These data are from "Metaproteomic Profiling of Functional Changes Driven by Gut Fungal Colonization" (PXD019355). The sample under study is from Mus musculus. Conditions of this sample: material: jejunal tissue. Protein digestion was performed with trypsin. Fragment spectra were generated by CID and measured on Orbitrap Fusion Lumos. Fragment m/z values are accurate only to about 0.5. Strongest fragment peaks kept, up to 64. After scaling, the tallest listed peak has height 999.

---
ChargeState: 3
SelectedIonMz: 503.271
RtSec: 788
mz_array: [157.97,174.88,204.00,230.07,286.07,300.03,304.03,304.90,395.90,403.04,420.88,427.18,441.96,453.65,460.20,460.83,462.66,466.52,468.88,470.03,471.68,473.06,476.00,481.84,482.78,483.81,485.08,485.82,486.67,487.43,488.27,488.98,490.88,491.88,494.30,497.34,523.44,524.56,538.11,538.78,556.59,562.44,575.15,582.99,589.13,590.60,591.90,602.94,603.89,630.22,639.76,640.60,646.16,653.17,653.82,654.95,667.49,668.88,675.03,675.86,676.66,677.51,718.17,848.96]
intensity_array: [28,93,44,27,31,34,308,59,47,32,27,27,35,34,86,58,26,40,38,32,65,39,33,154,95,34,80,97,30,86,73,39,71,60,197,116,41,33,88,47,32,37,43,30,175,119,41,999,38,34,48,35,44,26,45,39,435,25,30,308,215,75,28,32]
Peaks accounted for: 174.88 y1, 304.03 y2, 460.20 b2 or y5 2+, 497.34 precursor-H2O 3+, 538.11 b5 2+, 589.13 b3, 602.94 b6 2+, 667.49 b7 2+, 718.17 b4
Peptide: (tmt)-ETEEK(tmt)EER [0.98]
Modifications: a TMT 6/10/11-plex tag on the N-terminus and a TMT 6/10/11-plex tag on K5
Formula: C57[13C]8H108N14[15N]2O24
Monoisotopic mass: 1506.7931 Da
Share of listed intensity explained: 42%
Cleavages seen: 5 of 7
Observed mass: 1506.791 Da
Residues whose order the peaks leave open: E1-E3